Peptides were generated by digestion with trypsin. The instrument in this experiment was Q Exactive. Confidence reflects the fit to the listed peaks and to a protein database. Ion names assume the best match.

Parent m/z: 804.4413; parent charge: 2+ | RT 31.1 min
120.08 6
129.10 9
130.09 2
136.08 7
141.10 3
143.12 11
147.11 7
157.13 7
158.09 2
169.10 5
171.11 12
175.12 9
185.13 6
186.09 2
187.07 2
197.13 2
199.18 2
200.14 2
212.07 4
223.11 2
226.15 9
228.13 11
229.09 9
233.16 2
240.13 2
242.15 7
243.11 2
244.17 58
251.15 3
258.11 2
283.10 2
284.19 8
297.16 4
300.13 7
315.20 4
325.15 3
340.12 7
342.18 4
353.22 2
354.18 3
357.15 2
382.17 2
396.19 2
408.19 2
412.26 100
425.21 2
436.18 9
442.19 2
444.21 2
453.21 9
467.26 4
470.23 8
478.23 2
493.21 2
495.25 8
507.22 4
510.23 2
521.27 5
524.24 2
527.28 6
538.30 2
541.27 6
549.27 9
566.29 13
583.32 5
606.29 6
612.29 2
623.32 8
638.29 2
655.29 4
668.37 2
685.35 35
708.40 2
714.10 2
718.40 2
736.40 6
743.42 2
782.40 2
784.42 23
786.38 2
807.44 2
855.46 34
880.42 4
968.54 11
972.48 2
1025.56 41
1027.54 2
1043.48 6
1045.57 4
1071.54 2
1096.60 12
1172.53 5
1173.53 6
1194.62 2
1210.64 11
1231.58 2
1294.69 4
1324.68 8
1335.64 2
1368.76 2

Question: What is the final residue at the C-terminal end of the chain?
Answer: K, lysine.

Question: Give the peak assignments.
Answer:
* 129.10 = y1-H2O
* 130.09 = y1-NH3
* 141.10 = internal PA-CO
* 143.12 = a2
* 147.11 = y1
* 157.13 = internal LA-CO
* 158.09 = internal NA-CO
* 169.10 = internal PA
* 171.11 = b2
* 185.13 = internal LA
* 186.09 = internal NA
* 200.14 = internal IN-CO
* 226.15 = y2-H2O
* 228.13 = internal IN
* 229.09 = internal NN
* 242.15 = internal AGL
* 243.11 = internal NAG
* 244.17 = y2
* 284.19 = b3
* 300.13 = internal NNA
* 315.20 = y3
* 342.18 = internal INN
* 357.15 = internal NNAG
* 412.26 = y4
* 495.25 = b5-NH3
* 527.28 = y5
* 566.29 = b6-NH3
* 583.32 = b6
* 623.32 = b7-NH3
* 685.35 = y7
* 736.40 = b8-NH3
* 784.42 = y8
* 807.44 = b9-NH3
* 855.46 = y9
* 968.54 = y10
* 1025.56 = y11
* 1096.60 = y12
* 1210.64 = y13
* 1324.68 = y14

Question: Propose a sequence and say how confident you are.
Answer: GLINNAGLAVGTDPAPK
ID confidence: near certain, 99%
Runners-up: nothing close

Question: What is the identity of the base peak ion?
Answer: m/z 412.26 is identified as y4, representing the last 4 residues (PAPK), charge 1+.

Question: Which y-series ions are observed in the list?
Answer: y1, y2, y3, y4, y5, y7, y8, y9, y10, y11, y12, y13 and y14.

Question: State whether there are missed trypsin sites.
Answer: Zero missed sites.